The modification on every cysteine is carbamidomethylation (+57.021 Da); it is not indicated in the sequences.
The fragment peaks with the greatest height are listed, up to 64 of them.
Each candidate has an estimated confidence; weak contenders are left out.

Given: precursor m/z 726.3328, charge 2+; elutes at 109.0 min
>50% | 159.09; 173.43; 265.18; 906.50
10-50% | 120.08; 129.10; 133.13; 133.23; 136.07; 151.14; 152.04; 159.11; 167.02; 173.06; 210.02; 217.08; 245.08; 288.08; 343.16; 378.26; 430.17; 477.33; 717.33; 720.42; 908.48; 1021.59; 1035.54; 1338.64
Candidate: GDDEEWNEVLNK[Label:2H(4)]
Certainty: high, 99%
Modifications: a SILAC label on K12
Chemical formula: C61H86[2H]4N16O25
Calculated mass: 1450.6514 Da
Error: -0.2 ppm
Bonds covered: 9 of 11
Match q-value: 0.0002
Organism: Homo sapiens
Observed mass: 1450.651 Da
Stretches of unproven order: G1-D2, N7-E8
Annotation:
133.13 → y1-18
151.14 → y1
159.09 → immonium W
173.06 → b2
217.08 → internal-DE-28
245.08 → internal-DE
265.18 → y2
288.08 → b3
343.16 → internal-NEV
378.26 → y3
430.17 → internal-EWN
477.33 → y4
717.33 → precursor-18^2
720.42 → y6
906.50 → y7
1035.54 → y8

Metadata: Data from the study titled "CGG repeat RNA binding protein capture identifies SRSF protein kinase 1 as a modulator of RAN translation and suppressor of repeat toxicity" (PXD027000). Taxonomy: Homo sapiens. Sample details: strain: HEK293T; material: cells; extract: FLAG pull-down of PP7-tagged RNA. Proteolysis: trypsin. MS instrument: Orbitrap Fusion | fragmentation: HCD.